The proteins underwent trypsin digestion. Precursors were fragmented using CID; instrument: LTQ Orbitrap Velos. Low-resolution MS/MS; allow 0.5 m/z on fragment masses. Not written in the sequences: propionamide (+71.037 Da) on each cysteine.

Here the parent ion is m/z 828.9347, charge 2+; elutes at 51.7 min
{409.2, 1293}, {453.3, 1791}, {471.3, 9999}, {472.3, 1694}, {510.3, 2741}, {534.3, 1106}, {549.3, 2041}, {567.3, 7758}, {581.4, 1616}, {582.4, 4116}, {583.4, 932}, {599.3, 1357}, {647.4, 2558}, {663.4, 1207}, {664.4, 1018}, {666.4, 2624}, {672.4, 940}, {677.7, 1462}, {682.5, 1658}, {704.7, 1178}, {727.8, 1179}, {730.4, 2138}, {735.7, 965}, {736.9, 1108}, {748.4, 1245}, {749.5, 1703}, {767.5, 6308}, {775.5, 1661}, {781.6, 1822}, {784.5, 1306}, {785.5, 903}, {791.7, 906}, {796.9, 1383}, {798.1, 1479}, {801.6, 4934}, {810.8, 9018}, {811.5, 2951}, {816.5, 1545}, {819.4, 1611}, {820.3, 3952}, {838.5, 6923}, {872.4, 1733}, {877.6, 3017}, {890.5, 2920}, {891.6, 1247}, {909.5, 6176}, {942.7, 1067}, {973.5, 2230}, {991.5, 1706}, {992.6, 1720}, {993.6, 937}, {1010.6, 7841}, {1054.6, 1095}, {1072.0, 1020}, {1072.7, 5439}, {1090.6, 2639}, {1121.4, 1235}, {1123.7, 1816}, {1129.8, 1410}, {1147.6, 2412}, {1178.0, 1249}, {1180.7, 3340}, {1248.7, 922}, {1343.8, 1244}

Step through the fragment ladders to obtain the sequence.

The precursor sits at m/z 828.9347 with charge 2+, so the neutral mass is 1655.855 Da.

y ions in order from the C-terminus, measured from water plus a proton (19.018):
y(n) 409.2: +390.2 = an open gap
y(n) 510.3: +101.1 = T
y(n) 567.3: +57.0 = G
y(n) 666.4: +99.1 = V
y(n) 767.5: +101.1 = T
y(n) 838.5: +71.0 = A
y(n) 909.5: +71.0 = A
y(n) 1010.6: +101.1 = T
y(n) 1123.7: +113.1 = L/I
y(n) 1180.7: +57.0 = G
y(n) 1343.8: +163.1 = Y
MH+ exceeds the last y ion by 313.1, corresponding to an open gap

b series, read from the N-terminus, starting from a proton (1.007):
b(n) 534.3: +533.3 = an open gap
b(n) 647.4: +113.1 = L/I
b(n) 748.4: +101.0 = T
b(n) 819.4: +71.0 = A
b(n) 890.5: +71.1 = A
b(n) 991.5: +101.0 = T
b(n) 1090.6: +99.1 = V
b(n) 1147.6: +57.0 = G
b(n) 1248.7: +101.1 = T
From the last b ion to the whole peptide (MH+ - H2O): 390.2 = an open gap

Partial sequence: [gap 313.1]YGLTAATVGT[gap 390.2]. L is written for L/I.

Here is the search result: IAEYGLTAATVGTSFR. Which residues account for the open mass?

IAE accounts for the 313.1 gap (calc. 313.164).
SFR accounts for the 390.2 gap (calc. 390.202).
Peptide mass: 1655.852 Da (calculated).

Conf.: 0.99
Assigned peaks:
* 409.2 = y3
* 510.3 = y4
* 567.3 = y5
* 666.4 = y6
* 767.5 = y7
* 838.5 = y8
* 909.5 = y9
* 1010.6 = y10
* 1123.7 = y11
* 1180.7 = y12
* 1343.8 = y13
* 672.4 = y13++
* 736.9 = y14++
* 534.3 = b5
* 647.4 = b6
* 748.4 = b7
* 819.4 = b8
* 890.5 = b9
* 991.5 = b10
* 1090.6 = b11
* 1147.6 = b12
* 1248.7 = b13
* 549.3 = y5-H2O
* 992.6 = y10-H2O
* 730.4 = b7-H2O
* 973.5 = b10-H2O
* 1072.7 = b11-H2O
* 820.3 = parent-H2O++
* 891.6 = b9 isotope
* 993.6 = y10-H2O isotope